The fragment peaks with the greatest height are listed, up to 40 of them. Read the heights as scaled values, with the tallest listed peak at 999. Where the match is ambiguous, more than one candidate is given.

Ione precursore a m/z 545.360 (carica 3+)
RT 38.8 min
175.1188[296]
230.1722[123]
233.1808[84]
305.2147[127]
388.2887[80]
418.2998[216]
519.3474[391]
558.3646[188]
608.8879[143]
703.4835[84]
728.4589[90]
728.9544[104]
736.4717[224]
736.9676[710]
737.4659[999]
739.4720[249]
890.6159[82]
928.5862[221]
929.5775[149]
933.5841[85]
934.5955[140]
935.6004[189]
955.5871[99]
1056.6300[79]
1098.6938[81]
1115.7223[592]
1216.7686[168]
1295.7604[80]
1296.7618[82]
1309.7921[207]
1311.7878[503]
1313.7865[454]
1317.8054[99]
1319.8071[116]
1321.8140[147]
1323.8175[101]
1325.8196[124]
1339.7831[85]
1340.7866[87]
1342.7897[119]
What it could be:
* [TMTpro]-LTPQAVK[TMTpro]IR | high
Share of listed intensity explained: 29%; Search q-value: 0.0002; Precursor neutral mass: 1633.058 Da; Residues whose order the peaks leave open: P3-Q4, A5-I8
Assignments: 175.1188 y1, 305.2147 cleaved tag, 418.2998 b1, 519.3474 b2, 558.3646 y7^2+, 608.8879 y8^2+, 703.4835 y3-17, 890.6159 y5, 1098.6938 y7-17, 1115.7223 y7, 1216.7686 y8

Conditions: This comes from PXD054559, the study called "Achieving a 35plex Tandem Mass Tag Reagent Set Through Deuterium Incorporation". The analysed material came from Homo sapiens. The peptides result from digestion with trypsin. The peptide ions were fragmented by HCD.